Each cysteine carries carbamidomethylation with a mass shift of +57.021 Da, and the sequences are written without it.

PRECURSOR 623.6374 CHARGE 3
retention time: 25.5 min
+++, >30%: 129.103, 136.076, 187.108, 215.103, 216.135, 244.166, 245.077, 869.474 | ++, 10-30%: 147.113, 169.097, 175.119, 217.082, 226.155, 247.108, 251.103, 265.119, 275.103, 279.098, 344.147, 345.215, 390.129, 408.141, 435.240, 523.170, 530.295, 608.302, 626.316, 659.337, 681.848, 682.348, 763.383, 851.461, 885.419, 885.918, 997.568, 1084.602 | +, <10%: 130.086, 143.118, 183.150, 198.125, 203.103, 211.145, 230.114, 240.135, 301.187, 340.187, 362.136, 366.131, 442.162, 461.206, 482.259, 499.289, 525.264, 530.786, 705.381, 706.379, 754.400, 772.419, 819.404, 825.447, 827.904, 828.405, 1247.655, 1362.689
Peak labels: y1 147.11 | y2 244.17 | y3 345.22 | y5 530.30 | y6 659.34 | y7 772.42 | y8 869.47 | y8++ 435.24 | y9 997.57 | y9++ 499.29 | y10 1084.60 | y11 1247.66 | y12 1362.69 | y12++ 681.85 | y13++ 763.38 | y14++ 827.90 | y15++ 885.42 | b2 215.10 | b3 344.15 | y1-H2O 129.10 | y1-NH3 130.09 | y2-H2O 226.16 | y8-H2O 851.46 | a2 187.11 | int. PL-CO 183.15 | int. SK-H2O 198.13 | int. PL 211.15 | int. SK 216.14 | int. DE-CO 217.08 | int. QT 230.11 | int. DE 245.08 | int. YS 251.10 | int. YD 279.10 | int. PLE 340.19 | int. DYS 366.13 | int. DEY-H2O 390.13 | int. DEY 408.14 | int. YDY 442.16 | int. DEYD 523.17 | int. PLEGQ 525.26 | int. PLEGQT 626.32 | imm. Y 136.08 | y12++ iso1 682.35 | y14++ iso1 828.41 | y15++ iso1 885.92
Candidate sequences: {"VDEYDYSKPLEGQTPK": "99%"}
PTMs: none
Elemental formula: C83H125N19O30
Theoretical neutral mass: 1867.8840 Da
Precursor error: +3.4 ppm
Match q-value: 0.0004
Measured neutral mass: 1867.890 Da

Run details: The peptides come from proteins digested with trypsin. Run on Q Exactive HF.